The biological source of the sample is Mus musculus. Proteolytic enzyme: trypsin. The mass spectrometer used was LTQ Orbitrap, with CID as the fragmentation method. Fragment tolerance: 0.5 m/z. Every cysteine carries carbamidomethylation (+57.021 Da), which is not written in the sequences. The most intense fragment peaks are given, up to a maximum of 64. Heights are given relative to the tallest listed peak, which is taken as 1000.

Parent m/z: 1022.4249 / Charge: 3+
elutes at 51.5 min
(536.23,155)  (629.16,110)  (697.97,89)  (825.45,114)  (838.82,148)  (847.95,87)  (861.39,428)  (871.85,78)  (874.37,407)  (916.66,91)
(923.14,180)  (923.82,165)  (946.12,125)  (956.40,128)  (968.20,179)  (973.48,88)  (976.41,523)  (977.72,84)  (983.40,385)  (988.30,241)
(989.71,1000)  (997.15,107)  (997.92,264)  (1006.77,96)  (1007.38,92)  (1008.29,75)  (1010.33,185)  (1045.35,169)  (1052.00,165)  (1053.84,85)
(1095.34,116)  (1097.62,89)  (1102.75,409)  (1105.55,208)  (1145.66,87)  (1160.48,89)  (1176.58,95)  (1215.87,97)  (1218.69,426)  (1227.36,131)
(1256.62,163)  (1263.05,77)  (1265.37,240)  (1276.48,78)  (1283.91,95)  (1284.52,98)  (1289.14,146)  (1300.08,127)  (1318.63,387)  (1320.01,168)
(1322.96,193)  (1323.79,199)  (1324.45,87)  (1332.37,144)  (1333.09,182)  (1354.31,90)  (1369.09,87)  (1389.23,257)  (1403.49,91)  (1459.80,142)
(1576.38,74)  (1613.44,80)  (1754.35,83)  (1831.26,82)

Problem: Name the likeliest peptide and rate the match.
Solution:
1. NLTANDPSQDYVAS[Phospho]DCEEDPEVEFLK (0.99)

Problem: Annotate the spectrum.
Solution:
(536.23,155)[y4]  (629.16,110)[b6]  (697.97,89)[y11++]  (825.45,114)[y14-H3PO4++]  (838.82,148)[y13++]  (847.95,87)[n/a]  (861.39,428)[y7]  (871.85,78)[n/a]  (874.37,407)[y14++]  (916.66,91)[n/a]
(923.14,180)[n/a]  (923.82,165)[y15++]  (946.12,125)[n/a]  (956.40,128)[y16-H3PO4++]  (968.20,179)[n/a]  (973.48,88)[n/a]  (976.41,523)[y8]  (977.72,84)[n/a]  (983.40,385)[n/a]  (988.30,241)[n/a]
(989.71,1000)[p-H3PO4+++]  (997.15,107)[n/a]  (997.92,264)[n/a]  (1006.77,96)[n/a]  (1007.38,92)[n/a]  (1008.29,75)[n/a]  (1010.33,185)[n/a]  (1045.35,169)[b18++]  (1052.00,165)[n/a]  (1053.84,85)[b19-H3PO4++ or y17-H2O++]
(1095.34,116)[n/a]  (1097.62,89)[n/a]  (1102.75,409)[b19++]  (1105.55,208)[y9]  (1145.66,87)[n/a]  (1160.48,89)[n/a]  (1176.58,95)[n/a]  (1215.87,97)[b21++]  (1218.69,426)[y20++]  (1227.36,131)[n/a]
(1256.62,163)[b22-H2O++]  (1263.05,77)[n/a]  (1265.37,240)[b22++]  (1276.48,78)[y21++]  (1283.91,95)[n/a]  (1284.52,98)[y22-H3PO4++]  (1289.14,146)[n/a]  (1300.08,127)[n/a]  (1318.63,387)[b12]  (1320.01,168)[y23-H3PO4++]
(1322.96,193)[n/a]  (1323.79,199)[n/a]  (1324.45,87)[y22-H2O++]  (1332.37,144)[n/a]  (1333.09,182)[n/a]  (1354.31,90)[n/a]  (1369.09,87)[y23++]  (1389.23,257)[n/a]  (1403.49,91)[b24++]  (1459.80,142)[n/a]
(1576.38,74)[n/a]  (1613.44,80)[n/a]  (1754.35,83)[n/a]  (1831.26,82)[n/a]

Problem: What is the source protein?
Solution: Corepressor interacting with RBPJ 1 (Cir1, Q9DA19), residues 189 to 214.

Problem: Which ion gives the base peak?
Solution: m/z 989.71 is due to p-H3PO4+++, that is, the whole peptide after loss of phosphoric acid.

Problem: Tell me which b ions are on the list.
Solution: b6, b12, b18, b19, b21, b22 and b24.